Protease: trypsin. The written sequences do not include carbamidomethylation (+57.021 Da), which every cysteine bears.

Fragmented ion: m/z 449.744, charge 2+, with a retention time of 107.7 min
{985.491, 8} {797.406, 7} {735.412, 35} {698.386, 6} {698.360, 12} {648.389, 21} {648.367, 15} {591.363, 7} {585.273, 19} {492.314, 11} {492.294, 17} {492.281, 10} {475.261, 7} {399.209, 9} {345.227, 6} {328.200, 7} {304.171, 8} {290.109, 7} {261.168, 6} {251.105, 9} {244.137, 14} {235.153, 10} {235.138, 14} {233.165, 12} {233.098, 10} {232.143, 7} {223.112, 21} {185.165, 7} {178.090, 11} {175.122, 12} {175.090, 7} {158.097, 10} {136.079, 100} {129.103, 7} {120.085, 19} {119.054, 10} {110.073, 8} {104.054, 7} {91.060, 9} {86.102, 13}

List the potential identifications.
YSGVFLGR, probability 99%

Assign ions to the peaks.
y1 (175.122), y2 (232.143), y3 (345.227), y4 (492.294), y5 (591.363), y6 (648.389), y7 (735.412), b2 (251.105), y3-NH3 (328.200), y4-NH3 (475.261), b2-H2O (233.098), b3-H2O (290.109), a2 (223.112), F immonium (120.085), Y immonium (136.079)

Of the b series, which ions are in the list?
b2.